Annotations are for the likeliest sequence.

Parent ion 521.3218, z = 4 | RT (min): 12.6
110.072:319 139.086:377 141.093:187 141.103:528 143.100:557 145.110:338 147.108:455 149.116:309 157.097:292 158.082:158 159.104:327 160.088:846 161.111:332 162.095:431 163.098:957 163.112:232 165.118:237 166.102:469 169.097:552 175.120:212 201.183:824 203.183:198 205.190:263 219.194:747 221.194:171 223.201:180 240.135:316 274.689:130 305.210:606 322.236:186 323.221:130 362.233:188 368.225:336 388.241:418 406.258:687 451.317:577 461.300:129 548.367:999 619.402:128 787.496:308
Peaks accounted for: 451.32 -> y1 +K[+304.2054], 548.37 -> y2 +P, 274.69 -> y2^2, 619.40 -> y3 +A, 787.50 -> y5 +PA, 406.26 -> b1 +[+304.2054]-T, 305.21 -> cleaved tag
Likeliest peptide: [+304.2054]-TPSTTAK[+304.2054]PAAPK[+304.2054], probability 0.90
Molecular formula: C72[13C]21H160N23[15N]3O26 | Precursor error: -1.5 ppm | Share of listed intensity explained: 22% | Cleavages seen: 5 of 11 | Source protein: Microtubule-associated protein futsch-like (A0A3Q1I1K9) | Position in protein: 277-288 | Species: Acanthochromis polyacanthus | Measured neutral mass: 2081.258 Da

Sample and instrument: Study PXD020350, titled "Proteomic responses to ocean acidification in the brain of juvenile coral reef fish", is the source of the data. The material is from Acanthochromis polyacanthus. enzyme=trypsin. Run on Q Exactive HF.